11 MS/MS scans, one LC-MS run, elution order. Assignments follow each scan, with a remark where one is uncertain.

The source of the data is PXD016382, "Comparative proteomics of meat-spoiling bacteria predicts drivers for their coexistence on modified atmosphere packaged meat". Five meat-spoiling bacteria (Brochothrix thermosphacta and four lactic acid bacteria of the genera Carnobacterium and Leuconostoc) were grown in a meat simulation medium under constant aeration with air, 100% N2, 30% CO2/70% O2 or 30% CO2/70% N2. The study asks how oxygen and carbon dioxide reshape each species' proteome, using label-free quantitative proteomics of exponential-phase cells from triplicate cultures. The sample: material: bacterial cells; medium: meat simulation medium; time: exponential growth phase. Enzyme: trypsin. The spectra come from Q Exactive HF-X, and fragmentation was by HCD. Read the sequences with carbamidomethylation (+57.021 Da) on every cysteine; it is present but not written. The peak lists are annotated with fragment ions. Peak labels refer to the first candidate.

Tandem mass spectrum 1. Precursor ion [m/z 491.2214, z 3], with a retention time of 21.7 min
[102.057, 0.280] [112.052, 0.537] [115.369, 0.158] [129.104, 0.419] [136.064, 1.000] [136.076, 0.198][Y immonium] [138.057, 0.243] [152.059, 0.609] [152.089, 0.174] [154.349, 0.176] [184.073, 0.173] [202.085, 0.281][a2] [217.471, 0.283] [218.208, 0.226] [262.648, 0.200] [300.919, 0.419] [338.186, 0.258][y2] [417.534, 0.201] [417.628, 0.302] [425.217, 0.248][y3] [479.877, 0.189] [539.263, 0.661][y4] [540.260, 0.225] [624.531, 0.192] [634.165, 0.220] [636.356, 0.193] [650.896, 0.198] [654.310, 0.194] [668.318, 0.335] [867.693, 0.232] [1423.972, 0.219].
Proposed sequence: NDSKEETENSYR - 65%

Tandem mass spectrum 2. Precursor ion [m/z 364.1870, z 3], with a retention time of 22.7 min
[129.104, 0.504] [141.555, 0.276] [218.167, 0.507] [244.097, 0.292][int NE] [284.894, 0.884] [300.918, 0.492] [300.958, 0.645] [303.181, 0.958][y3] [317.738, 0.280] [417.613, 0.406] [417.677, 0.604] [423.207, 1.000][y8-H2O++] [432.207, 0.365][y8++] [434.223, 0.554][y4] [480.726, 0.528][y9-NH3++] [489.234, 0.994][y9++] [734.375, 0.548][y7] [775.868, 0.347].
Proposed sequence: INEGDKMAGR - 95%
Precursor error: +14.2 ppm | Intensity explained: 51% | Bond coverage: 5 of 9

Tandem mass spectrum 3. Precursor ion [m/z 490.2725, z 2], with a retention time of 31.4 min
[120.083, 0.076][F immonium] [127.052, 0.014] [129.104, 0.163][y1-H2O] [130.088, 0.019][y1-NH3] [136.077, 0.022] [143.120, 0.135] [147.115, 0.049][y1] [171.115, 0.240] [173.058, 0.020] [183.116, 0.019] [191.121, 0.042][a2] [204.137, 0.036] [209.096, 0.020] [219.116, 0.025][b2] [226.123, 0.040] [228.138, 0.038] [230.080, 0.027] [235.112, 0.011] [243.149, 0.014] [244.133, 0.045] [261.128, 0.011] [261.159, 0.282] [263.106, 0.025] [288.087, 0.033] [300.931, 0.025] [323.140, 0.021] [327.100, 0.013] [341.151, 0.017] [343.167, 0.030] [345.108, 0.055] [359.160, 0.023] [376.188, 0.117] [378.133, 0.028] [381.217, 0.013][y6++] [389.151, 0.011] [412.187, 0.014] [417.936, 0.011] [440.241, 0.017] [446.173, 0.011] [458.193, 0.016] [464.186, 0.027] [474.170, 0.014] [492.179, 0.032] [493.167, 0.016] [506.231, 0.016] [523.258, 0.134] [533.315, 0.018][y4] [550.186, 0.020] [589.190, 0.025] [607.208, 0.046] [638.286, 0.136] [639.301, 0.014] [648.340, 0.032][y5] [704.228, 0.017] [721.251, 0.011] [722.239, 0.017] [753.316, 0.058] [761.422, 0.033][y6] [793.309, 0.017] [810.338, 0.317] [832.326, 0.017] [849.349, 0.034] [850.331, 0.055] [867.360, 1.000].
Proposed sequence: AFLDTERK - 70%
Probable co-eluting peptide: LGGDDFDNK, 2+, precursor 490.73. Ions: 171.115 b2 | 228.138 b3 | 261.159 y2 | 343.167 b4 | 376.188 y3 | 458.193 b5 | 523.258 y4 | 638.286 y5 | 753.316 y6 | 810.338 y7 | 867.360 y8

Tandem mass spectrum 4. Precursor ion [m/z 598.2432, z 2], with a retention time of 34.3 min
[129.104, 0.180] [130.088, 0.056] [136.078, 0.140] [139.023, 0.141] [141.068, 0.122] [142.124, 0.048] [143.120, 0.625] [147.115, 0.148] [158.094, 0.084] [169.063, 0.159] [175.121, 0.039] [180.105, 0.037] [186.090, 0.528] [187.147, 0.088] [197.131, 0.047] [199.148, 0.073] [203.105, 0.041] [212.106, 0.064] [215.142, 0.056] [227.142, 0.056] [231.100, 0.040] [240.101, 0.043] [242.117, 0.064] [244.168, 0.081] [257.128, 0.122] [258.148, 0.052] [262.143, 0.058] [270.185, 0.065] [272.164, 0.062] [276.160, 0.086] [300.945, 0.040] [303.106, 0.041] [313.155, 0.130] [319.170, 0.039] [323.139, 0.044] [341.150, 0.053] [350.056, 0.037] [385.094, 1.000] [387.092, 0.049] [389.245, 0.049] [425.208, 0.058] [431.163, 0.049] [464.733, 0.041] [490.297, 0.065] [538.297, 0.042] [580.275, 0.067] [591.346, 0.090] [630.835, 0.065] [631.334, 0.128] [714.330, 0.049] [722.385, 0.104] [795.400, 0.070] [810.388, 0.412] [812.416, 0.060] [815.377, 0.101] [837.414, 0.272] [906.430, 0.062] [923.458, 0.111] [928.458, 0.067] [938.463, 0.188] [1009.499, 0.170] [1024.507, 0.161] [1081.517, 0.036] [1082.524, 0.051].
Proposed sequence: not identified

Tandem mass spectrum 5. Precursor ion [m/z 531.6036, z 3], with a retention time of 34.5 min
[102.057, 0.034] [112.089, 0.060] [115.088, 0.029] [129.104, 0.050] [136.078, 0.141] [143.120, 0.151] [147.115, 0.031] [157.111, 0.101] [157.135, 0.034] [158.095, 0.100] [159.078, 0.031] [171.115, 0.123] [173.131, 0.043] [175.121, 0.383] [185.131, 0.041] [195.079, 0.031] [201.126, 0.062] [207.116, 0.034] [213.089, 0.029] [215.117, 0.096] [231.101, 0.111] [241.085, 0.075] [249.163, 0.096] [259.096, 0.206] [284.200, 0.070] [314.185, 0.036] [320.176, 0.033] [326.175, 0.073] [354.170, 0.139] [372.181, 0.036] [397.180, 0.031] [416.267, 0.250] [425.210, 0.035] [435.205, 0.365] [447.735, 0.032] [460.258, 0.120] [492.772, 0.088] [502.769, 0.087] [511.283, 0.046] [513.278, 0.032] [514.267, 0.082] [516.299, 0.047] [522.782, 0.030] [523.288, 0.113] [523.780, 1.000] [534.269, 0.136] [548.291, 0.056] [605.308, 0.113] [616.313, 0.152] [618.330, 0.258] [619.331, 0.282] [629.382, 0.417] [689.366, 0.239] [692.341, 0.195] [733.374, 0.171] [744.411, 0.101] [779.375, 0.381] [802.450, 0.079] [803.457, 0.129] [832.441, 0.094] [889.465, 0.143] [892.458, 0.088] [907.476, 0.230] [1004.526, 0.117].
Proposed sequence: unknown

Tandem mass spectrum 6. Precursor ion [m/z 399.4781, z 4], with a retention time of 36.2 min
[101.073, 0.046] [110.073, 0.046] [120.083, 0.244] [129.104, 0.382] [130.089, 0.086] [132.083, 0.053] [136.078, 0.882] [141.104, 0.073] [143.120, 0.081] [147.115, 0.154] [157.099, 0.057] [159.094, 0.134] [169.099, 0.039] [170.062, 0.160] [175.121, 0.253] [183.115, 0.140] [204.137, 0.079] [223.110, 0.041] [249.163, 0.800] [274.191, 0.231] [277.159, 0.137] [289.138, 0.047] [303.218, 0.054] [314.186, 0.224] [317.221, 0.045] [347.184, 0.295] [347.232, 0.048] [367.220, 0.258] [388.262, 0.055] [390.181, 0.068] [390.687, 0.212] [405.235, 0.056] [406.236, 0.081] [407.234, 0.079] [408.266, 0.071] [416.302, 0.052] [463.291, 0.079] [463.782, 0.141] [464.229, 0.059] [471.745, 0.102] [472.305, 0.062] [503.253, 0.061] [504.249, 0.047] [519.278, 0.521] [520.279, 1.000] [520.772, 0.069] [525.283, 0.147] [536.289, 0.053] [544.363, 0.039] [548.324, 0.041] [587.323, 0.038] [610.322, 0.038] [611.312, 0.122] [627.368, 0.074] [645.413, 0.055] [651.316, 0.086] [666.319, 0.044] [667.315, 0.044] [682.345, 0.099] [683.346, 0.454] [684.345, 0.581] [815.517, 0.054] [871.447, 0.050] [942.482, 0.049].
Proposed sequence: none found

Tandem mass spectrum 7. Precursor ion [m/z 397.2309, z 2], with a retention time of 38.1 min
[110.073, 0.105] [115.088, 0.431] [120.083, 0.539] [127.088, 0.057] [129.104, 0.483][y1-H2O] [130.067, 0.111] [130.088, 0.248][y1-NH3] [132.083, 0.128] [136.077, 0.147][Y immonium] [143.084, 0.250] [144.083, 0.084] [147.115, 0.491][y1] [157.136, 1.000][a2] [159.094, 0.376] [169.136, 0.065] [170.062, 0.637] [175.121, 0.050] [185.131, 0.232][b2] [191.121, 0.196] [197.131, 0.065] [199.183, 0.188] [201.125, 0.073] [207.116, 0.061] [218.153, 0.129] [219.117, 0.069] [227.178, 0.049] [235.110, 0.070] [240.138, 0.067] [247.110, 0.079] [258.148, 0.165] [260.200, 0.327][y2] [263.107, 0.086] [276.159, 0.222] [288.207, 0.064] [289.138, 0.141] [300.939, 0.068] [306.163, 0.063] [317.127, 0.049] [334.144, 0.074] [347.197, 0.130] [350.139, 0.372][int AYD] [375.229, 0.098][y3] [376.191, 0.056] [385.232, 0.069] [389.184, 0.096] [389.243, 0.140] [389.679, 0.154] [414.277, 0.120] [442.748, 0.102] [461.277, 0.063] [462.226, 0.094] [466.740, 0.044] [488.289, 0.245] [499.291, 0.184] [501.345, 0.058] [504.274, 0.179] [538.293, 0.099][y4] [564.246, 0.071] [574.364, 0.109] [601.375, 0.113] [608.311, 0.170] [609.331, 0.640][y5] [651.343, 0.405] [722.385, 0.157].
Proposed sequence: AIAYDLK - 85%
Precursor error: +11.4 ppm | Intensity explained: 35% | Bond coverage: 5 of 6 | Protein: Cation-transporting P-type ATPase (RAK27_14715, A0AAW9K805)

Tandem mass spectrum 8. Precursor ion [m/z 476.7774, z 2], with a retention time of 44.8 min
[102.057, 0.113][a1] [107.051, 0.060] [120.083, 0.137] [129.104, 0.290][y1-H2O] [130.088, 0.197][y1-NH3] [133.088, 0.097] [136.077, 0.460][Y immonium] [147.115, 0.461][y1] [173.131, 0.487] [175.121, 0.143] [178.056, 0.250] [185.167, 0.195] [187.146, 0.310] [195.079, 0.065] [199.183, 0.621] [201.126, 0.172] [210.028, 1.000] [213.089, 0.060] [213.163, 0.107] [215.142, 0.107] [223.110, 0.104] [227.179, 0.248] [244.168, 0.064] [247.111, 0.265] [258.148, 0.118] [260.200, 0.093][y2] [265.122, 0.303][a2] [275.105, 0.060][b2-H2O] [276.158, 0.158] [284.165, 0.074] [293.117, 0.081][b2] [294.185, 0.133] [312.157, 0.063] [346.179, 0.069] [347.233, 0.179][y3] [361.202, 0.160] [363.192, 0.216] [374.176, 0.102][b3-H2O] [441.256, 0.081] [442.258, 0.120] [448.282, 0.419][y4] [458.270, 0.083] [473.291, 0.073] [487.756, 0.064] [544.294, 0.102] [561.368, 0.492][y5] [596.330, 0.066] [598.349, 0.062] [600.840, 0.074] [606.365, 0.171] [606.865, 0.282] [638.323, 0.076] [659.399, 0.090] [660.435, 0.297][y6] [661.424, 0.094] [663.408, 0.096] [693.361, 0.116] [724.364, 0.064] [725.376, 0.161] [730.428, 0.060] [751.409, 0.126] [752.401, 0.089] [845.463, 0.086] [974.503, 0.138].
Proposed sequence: EYVLTSLK - 98%
Precursor error: +13.2 ppm | Intensity explained: 31% | Bond coverage: 6 of 7 | Protein: Ribonuclease Z (rnz, A0AAW9K7B1)
Probable co-eluting peptide: ILIIEDEKNLAR, 3+, precursor 476.29. Ions: 175.121 y1 | 227.179 b2 | 473.291 y4 | 730.428 y6 | 845.463 y7 | 974.503 y8

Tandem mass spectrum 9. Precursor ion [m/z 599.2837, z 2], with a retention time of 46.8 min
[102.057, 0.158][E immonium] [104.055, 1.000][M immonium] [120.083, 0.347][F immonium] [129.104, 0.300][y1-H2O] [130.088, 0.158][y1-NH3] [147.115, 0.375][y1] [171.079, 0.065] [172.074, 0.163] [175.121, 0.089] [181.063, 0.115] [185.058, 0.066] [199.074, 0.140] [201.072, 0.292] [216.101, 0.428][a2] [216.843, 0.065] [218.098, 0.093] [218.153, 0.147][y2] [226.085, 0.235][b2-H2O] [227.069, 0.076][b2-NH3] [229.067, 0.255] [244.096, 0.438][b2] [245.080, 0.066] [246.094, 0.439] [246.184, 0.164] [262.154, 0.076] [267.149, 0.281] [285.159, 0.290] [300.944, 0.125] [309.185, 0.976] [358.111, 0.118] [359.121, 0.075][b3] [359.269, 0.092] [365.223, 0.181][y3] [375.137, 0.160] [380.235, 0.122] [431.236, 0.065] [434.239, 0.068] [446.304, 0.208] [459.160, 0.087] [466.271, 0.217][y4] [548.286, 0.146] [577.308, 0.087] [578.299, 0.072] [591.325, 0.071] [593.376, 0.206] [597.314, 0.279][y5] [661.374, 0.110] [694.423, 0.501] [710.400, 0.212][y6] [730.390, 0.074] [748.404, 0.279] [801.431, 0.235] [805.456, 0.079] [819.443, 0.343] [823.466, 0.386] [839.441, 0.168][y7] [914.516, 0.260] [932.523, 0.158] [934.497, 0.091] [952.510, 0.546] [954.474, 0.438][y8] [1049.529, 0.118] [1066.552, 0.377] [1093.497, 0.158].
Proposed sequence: NEDELMTFAK - 90%; alternatively ENDELMTFAK - 5%
The evidence is split between these peptides.
Precursor error: +12.1 ppm | Intensity explained: 37% | Bond coverage: 8 of 9 | Protein: Pyridoxal 5'-phosphate synthase subunit PdxS (pdxS, A0AAW9K287)

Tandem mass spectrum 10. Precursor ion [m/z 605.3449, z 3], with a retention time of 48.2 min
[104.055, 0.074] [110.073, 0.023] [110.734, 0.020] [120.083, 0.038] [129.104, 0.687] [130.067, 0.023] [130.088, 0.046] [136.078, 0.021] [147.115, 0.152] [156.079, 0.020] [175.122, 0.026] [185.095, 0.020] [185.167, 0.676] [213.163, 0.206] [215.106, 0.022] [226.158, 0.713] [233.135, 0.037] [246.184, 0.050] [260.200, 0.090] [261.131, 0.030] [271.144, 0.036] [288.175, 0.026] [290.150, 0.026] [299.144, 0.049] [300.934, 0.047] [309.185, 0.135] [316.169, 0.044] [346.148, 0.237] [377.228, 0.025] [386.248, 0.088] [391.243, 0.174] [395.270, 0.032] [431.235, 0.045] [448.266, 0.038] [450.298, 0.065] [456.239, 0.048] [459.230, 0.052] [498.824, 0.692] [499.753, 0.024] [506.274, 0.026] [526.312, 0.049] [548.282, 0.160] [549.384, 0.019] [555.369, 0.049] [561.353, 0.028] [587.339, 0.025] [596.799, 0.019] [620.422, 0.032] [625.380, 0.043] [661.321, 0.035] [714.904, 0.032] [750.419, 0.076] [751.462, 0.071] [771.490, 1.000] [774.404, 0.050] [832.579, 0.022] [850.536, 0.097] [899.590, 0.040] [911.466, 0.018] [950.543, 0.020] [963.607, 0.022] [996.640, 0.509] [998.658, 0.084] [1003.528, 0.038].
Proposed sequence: no peptide assigned

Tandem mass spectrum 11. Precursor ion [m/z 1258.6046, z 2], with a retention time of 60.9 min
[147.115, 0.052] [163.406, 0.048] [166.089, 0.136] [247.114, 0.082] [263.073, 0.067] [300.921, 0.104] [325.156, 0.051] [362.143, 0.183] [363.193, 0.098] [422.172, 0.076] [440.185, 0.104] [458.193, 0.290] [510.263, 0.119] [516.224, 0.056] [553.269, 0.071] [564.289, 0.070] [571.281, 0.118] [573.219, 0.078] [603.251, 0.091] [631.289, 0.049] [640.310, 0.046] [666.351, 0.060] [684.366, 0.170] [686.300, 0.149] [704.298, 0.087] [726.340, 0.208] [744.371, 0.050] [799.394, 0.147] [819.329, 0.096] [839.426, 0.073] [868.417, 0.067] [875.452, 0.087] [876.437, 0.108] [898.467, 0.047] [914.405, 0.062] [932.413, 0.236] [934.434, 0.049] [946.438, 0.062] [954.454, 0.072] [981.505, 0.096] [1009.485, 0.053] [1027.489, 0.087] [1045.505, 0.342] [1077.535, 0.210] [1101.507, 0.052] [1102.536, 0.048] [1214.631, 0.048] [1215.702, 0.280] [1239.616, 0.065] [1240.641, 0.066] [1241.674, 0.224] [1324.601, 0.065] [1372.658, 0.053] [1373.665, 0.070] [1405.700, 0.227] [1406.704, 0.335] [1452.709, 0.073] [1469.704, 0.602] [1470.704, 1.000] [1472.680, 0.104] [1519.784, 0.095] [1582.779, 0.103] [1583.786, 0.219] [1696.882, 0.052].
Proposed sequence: no peptide assigned